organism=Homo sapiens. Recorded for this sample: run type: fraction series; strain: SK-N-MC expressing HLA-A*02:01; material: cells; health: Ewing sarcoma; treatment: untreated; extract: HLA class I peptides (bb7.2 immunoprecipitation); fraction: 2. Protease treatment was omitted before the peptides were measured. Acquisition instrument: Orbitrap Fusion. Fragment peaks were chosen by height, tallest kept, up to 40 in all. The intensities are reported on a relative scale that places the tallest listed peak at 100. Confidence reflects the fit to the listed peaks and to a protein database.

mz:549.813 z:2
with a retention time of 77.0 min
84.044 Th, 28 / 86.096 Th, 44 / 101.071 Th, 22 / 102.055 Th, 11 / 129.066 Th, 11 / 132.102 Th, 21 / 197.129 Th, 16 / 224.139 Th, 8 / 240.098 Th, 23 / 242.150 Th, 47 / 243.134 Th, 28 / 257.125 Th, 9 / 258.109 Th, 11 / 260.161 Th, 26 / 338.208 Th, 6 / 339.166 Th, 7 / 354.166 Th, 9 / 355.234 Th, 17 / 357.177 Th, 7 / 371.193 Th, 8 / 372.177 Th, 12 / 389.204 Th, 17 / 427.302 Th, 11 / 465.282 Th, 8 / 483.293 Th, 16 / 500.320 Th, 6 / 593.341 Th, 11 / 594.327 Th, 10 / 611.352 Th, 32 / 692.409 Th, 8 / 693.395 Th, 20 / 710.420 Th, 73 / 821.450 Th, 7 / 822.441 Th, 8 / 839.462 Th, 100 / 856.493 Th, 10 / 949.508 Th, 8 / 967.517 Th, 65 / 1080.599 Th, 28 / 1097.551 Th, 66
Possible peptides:
1. QLIQQVEQL - 0.99
PTMs: none
Theoretical neutral mass: 1097.6081 Da
Explained intensity: 82%
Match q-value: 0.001
Protein match: Transcription factor MafB (MAFB, Q9Y5Q3)
Neutral mass: 1097.611 Da
Stretches of unproven order: Q1-L2
Peak annotations: imm(E-H2O) at 84.044 | imm(L/I) at 86.096 | a1 at 101.071 | imm(E) at 102.055 | y1 at 132.102 | b2-H2O at 224.139 | internal EQ-H2O at 240.098 | b2 at 242.150 | y2-NH3 at 243.134 | internal QQ at 257.125 | internal EQ at 258.109 | y2 at 260.161 | b3-NH3 at 338.208 | internal QVE-H2O at 339.166 | b3 at 355.234 | internal QVE at 357.177 | y3-H2O at 371.193 | y3-NH3 at 372.177 | y3 at 389.204 | b4-H2O at 465.282 | b4 at 483.293 | b5-H2O at 593.341 | b5-NH3 at 594.327 | b5 at 611.352 | b6-H2O at 692.409 | b6-NH3 at 693.395 | b6 at 710.420 | b7-H2O at 821.450 | b7-NH3 at 822.441 | b7 at 839.462 | b8-H2O at 949.508 | b8 at 967.517